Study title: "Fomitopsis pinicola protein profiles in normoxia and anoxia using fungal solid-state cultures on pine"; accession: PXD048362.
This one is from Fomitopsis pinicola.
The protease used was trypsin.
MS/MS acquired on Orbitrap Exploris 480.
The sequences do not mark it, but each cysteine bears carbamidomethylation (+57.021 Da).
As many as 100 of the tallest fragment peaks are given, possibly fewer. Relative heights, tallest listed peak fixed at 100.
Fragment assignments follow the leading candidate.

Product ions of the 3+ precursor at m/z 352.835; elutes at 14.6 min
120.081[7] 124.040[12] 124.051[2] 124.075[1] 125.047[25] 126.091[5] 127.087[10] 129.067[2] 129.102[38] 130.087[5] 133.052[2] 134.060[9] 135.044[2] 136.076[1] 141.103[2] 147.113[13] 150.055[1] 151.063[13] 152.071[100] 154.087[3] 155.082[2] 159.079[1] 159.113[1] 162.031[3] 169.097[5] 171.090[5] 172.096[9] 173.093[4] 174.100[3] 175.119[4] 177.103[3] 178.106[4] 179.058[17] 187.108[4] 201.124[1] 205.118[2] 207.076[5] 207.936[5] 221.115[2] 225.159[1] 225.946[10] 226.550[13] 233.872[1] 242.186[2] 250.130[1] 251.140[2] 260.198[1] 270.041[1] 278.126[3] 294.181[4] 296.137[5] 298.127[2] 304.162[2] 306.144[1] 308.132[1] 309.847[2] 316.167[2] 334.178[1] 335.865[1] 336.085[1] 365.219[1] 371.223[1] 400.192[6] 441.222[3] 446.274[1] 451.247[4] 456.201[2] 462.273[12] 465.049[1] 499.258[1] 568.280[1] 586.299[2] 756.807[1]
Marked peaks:
y1: 175.12
y2: 304.16
y3: 441.22
y3 2+: 221.12
y7-NH3 2+: 456.20
Plausible peptides: {"QQDLMHER": "75%"}